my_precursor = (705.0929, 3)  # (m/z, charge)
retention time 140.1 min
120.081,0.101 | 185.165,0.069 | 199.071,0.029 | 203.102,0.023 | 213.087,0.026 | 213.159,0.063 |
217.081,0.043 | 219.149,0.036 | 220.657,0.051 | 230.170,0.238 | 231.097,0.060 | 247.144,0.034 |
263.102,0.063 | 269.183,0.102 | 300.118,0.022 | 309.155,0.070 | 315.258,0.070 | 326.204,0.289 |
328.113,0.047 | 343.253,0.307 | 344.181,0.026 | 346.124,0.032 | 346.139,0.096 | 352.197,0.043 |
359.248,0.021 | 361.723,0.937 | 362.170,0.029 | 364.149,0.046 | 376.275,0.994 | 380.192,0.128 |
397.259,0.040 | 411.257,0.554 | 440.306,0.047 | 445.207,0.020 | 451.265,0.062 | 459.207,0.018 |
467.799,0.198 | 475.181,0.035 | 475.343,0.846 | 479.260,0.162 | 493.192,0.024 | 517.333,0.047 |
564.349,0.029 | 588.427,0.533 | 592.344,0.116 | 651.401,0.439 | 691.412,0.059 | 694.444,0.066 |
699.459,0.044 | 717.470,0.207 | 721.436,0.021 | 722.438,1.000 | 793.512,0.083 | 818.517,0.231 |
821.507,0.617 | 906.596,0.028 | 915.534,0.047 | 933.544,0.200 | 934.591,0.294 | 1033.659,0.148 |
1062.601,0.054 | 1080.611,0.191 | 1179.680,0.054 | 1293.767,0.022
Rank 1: [+229.1629]-IPPNAVLVFDTELVK[+229.1629] - 99%
Modified residues: a TMT 6/10/11-plex tag on the N-terminus and a TMT 6/10/11-plex tag on K15
Error: -1.5 ppm
Intensity explained: 76%
Protein match: peptidylprolyl isomerase (Dmel\CG14715, Q9VGK3)
Taxon: Drosophila melanogaster
Residues whose order the peaks leave open: P3-N4
Assigned peaks: b5 = 722.438; y1 = 376.275; y2 = 475.343; b6 = 821.507; y3 = 588.427; b4 = 651.401; b1 = 343.253; b7 = 934.591; whole tag = 230.170; y5 = 818.517; y4 = 717.470; y6 = 933.544; y7 = 1080.611; internal-PPNAV = 479.260; b8 = 1033.659; internal-PPNA = 380.192; internal-PPNAVL = 592.344; imm. F = 120.081; internal-FDT-H2O = 346.139; a6 = 793.512; a1 = 315.258; internal-PPN = 309.155; internal-VL-CO = 185.165; a5 = 694.444; internal-VL = 213.159; internal-FD = 263.102; internal-TE = 231.097; y8 = 1179.680; y7-H2O = 1062.601; y6-H2O = 915.534; internal-DTE-H2O = 328.113; b2 = 440.306; internal-FDT = 364.149; y4-H2O = 699.459; internal-DT = 217.081; internal-VF-CO = 219.149; internal-VF = 247.144; internal-DTE = 346.124; internal-VFD = 362.170; internal-DT-H2O = 199.071; a7 = 906.596; internal-TEL = 344.181; internal-TE-H2O = 213.087; internal-FDTE = 493.192; internal-TE-CO = 203.102; y1-NH3 = 359.248; internal-DTEL = 459.207

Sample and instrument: Taxon: Drosophila melanogaster. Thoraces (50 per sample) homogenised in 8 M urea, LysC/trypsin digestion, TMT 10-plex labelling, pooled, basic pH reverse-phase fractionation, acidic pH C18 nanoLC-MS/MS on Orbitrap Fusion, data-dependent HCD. Recorded for this sample: run type: fraction series; strain: w1118; material: thorax (skeletal muscle), male; mixed conditions: age 1 week and 8 weeks; fraction: 4. Digestion protease: trypsin. Instrument used: Orbitrap Fusion. Fragmentation used: HCD.